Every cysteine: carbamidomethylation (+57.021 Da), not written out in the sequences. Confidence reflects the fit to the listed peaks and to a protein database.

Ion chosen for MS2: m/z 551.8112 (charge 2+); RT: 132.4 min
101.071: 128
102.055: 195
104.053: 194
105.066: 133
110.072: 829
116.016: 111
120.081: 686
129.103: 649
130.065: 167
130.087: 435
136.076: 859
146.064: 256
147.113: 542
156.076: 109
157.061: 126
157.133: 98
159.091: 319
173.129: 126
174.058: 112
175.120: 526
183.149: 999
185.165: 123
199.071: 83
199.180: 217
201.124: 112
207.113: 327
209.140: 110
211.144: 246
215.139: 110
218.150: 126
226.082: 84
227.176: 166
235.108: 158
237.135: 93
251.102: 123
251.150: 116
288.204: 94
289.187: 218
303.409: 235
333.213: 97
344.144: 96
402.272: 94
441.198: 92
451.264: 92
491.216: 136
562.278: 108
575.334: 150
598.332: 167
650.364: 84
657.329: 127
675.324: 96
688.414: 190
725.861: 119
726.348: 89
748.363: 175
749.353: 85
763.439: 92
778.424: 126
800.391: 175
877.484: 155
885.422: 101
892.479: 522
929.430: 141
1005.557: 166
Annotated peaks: 147.113 -> y1 +K, 218.150 -> y2 +A, 289.187 -> y3 +A, 402.272 -> y4 +L, 892.479 -> y8, 1005.557 -> y9 +I, 211.144 -> b2 +PI, 441.198 -> b4 +DD, 129.103 -> y1-H2O, 130.087 -> y1-NH3, 201.124 -> y2-NH3, 183.149 -> a2, 344.144 -> internal IDD, 491.216 -> internal DDLF, 120.081 -> immonium F
Call: PIDDLFLAAK
P(correct): 99%
Modified residues: none
Precursor error: +0.8 ppm
Matched intensity: 37%
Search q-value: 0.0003
Measured neutral mass: 1101.608 Da

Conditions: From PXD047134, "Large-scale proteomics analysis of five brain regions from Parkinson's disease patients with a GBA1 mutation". Organism(s): Homo sapiens. The sample: material: brain tissue; clinical group: idiopathic Parkinson's disease. The proteins were cleaved with trypsin. Instrument: Q Exactive HF; fragmentation: HCD.